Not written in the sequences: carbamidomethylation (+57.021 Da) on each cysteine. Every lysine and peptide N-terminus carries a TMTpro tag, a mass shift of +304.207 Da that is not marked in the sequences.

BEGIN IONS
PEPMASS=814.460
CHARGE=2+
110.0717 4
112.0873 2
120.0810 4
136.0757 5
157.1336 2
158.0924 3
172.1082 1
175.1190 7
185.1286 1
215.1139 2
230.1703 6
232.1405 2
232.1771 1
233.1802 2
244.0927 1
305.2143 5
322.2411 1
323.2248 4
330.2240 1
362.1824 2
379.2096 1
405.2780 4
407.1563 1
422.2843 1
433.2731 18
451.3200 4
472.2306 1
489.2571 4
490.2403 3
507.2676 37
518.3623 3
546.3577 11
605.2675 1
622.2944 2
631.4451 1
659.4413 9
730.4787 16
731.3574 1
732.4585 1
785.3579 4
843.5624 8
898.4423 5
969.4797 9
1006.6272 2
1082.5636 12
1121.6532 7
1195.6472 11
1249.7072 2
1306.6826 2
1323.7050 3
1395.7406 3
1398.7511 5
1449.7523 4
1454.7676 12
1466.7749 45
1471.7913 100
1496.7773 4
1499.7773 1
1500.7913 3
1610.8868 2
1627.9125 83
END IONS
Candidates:
1. QILAIYDQFGR | 0.99
Modified residues: only the fixed ones
Monoisotopic mass: 1626.9054 Da
Share of listed intensity explained: 57%
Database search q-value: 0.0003
Neutral mass: 1626.905 Da
Residues whose order the peaks leave open: none
Peak labels:
y1+ 175.12
y2+ 232.14
y3+ 379.21
y4+ 507.27
y5+ 622.29
y6+ 785.36
y7+ 898.44
y8+ 969.48
y9+ 1082.56
y10+ 1195.65
b1+ 433.27
b2+ 546.36
b3+ 659.44
b4+ 730.48
b5+ 843.56
b6+ 1006.63
b7+ 1121.65
b8+ 1249.71
y1-NH3+ 158.09
y2-NH3+ 215.11
y3-NH3+ 362.18
y4-H2O+ 489.26
y4-NH3+ 490.24
y5-NH3+ 605.27
a1+ 405.28
a2+ 518.36
a3+ 631.45
parent+ 1627.91
YDQ internal 407.16
immonium R-NH3 112.09
immonium F 120.08
immonium Y 136.08
cleaved tag 305.21

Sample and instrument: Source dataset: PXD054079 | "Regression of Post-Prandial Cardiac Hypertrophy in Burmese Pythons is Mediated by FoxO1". Sample organism: Python bivittatus. Sample details: material: heart ventricle tissue; mixed: pooled feeding timepoints (TMT multiplex). Protein cleavage by trypsin. The mass spectrometer was Q Exactive HF-X. Multiply charged fragments may be listed at their singly charged m/z, since the data were charge-deconvoluted.